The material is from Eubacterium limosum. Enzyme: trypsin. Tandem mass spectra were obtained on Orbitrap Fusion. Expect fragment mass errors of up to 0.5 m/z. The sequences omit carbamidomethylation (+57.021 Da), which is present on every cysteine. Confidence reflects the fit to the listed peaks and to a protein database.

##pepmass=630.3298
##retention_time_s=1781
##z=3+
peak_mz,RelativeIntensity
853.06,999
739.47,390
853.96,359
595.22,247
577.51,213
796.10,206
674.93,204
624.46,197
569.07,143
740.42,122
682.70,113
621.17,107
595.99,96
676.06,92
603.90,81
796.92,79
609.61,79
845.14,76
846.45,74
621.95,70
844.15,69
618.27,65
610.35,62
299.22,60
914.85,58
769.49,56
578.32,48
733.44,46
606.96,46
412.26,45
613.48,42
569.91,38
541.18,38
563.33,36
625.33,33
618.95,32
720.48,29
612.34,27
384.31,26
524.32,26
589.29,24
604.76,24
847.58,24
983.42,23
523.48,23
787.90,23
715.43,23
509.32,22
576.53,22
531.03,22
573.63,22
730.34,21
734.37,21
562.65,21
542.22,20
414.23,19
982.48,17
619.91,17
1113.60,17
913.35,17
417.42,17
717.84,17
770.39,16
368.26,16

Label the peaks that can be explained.
674.93 = y12 2+; 739.47 = y13 2+ +E; 796.10 = y14 2+ +L; 853.06 = y15 2+ +N; 569.07 = y15 3+; 299.22 = b3 +ALN; 412.26 = b4 +L; 541.18 = b5 +E; 524.32 = b5-NH3

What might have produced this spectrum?
- ALNLETGEEVKEMVQAK (99%)